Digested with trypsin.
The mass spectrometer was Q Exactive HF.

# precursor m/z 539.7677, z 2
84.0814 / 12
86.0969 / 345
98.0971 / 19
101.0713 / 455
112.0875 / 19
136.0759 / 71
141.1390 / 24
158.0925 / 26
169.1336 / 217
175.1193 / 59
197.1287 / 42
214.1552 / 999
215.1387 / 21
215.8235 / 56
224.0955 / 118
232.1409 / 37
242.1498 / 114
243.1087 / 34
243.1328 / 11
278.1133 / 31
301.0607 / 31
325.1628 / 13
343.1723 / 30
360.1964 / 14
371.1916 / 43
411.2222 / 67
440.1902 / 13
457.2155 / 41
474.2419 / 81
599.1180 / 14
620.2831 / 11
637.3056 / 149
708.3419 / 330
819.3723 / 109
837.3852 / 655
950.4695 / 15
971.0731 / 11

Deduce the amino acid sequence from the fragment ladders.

The precursor is at m/z 539.7677, its charge is 2+, and its neutral mass is 1077.521 Da.

The y series goes from the C-terminus, and its starting value is water plus a proton (19.018):
y1 175.1193: +156.1015 = R
y2 232.1409: +57.0216 = G
y3 360.1964: +128.0555 = Q
y4 474.2419: +114.0455 = N
y5 637.3056: +163.0637 = Y
y6 708.3419: +71.0363 = A
y7 837.3852: +129.0433 = E
y8 950.4695: +113.0843 = L/I
Last y ion to MH+: 128.06 = A with the terminal +57.02

b series, read from the N-terminus, starting from a proton (1.007):
b2 242.1498: +241.1425 = a gap that may be L/I + Q (this step gives no order)
b3 371.1916: +129.0418 = E

Match: [Carbamidomethyl]-AIEAYNQGR, calculated mass 1077.520 Da. The steps do not tell L from I, so the letters chosen there are not shown by the ladders.

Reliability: 0.85
Ion assignments:
* 86.0969 = immonium L/I
* 101.0713 = a1
* 112.0875 = immonium R-NH3
* 136.0759 = immonium Y
* 158.0925 = y1-NH3
* 175.1193 = y1
* 214.1552 = a2
* 215.1387 = internal IE-CO
* 232.1409 = y2
* 242.1498 = b2
* 243.1087 = internal NQ
* 243.1328 = internal IE
* 278.1133 = internal YN
* 343.1723 = y3-NH3
* 360.1964 = y3
* 371.1916 = b3
* 457.2155 = y4-NH3
* 474.2419 = y4
* 620.2831 = y5-NH3
* 637.3056 = y5
* 708.3419 = y6
* 819.3723 = y7-H2O
* 837.3852 = y7
* 950.4695 = y8